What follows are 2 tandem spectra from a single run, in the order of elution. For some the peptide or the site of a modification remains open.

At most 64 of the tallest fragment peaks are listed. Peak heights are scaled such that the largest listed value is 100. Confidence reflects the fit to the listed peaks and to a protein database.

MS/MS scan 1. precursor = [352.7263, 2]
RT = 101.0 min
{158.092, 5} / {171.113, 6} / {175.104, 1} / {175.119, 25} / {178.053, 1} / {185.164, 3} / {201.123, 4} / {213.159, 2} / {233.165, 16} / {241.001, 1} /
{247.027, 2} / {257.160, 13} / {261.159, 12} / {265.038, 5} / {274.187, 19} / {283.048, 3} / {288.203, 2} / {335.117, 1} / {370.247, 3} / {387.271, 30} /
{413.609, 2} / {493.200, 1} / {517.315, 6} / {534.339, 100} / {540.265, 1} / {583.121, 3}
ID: none found

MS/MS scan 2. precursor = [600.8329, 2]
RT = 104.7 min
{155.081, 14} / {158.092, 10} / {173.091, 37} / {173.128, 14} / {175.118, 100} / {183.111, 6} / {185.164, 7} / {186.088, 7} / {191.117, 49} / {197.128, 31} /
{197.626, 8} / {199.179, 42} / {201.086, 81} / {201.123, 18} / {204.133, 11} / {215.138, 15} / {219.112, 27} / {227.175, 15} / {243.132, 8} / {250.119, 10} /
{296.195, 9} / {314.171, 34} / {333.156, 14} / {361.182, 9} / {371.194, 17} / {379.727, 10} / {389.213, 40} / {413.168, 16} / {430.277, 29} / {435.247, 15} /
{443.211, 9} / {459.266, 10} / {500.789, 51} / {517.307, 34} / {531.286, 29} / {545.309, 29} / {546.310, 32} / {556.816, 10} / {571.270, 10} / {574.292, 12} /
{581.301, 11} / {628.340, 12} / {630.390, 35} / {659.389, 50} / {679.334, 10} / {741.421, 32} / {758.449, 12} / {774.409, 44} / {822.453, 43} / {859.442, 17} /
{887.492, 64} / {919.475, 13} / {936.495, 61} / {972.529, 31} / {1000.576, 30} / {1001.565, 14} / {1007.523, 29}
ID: no peptide assigned

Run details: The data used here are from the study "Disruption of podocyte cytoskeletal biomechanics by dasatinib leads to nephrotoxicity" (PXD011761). Organism(s): Mus musculus. Conditions of this sample: strain: conditionally immortalized mouse podocyte line; material: differentiated podocytes (cultured cells); treatment: dasatinib; dose: 2 µM; time: 1 h treatment; extract: phosphotyrosine immunoprecipitation, in-gel trypsin digest. Cleavage enzyme: trypsin. The measurements were made on Q Exactive.